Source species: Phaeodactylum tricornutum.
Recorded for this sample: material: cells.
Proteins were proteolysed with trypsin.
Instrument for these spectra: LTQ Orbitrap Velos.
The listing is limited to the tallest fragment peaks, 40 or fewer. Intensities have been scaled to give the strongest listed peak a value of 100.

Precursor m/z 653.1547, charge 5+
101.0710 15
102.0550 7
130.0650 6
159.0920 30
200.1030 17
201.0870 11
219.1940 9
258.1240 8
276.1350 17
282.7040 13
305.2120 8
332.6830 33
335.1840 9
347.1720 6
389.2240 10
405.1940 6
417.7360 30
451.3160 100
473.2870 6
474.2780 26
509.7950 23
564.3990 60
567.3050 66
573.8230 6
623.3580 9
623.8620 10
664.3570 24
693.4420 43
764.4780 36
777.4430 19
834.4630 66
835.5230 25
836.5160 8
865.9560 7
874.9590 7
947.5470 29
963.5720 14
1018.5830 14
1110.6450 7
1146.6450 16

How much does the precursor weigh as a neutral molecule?
A neutral mass of 3260.737 Da follows from (m/z − 1.00728) × 5.

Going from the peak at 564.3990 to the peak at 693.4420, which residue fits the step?
A difference of 129.0430 is observed; it matches glutamate (E), residue mass 129.0426.

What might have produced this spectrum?
[iTRAQ8plex]-FDPLGLAQVGSEQTFAWFQAAELK[iTRAQ8plex]
Confidence: 99%
Competing matches: none

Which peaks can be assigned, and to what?
101.0710	imm(Q)
102.0550	imm(E)
159.0920	imm(W)
200.1030	int AQ
201.0870	int AE
258.1240	int AW
276.1350	int FQ
282.7040	y2++
305.2120	tag ion
347.1720	int FQA
451.3160	y1
473.2870	y6-H2O++
564.3990	y2
567.3050	b2
664.3570	b3
693.4420	y3
764.4780	y4
777.4430	b4
834.4630	b5
835.5230	y5
947.5470	b6
963.5720	y6
1018.5830	b7
1110.6450	y7
1146.6450	b8